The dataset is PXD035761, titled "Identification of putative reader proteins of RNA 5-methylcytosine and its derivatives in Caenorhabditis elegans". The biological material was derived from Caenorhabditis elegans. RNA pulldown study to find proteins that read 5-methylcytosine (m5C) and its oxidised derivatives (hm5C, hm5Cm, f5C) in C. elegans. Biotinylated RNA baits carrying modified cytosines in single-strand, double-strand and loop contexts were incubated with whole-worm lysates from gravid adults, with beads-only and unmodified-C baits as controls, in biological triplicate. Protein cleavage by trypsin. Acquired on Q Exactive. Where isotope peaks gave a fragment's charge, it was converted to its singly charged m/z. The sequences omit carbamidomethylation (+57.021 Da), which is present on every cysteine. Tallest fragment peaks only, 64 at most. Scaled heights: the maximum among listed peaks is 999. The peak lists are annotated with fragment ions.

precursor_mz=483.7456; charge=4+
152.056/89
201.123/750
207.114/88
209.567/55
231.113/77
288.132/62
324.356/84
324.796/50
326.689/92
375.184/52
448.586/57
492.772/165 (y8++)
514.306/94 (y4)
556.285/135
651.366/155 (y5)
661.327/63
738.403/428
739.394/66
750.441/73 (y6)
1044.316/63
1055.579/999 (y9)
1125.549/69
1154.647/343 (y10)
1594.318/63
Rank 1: EFADSDIVASFVHNRPK 90%
PTMs: none; Molecular formula: C86H130N24O27; Theoretical neutral mass: 1930.9537 Da; Precursor error: -0.2 ppm; Share of listed intensity explained: 44%; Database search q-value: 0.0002; Source protein: RNA polymerase I associated factor, A49-like protein (rpoa-49, Q95X83); Taxon: Caenorhabditis elegans; Measured neutral mass: 1930.953 Da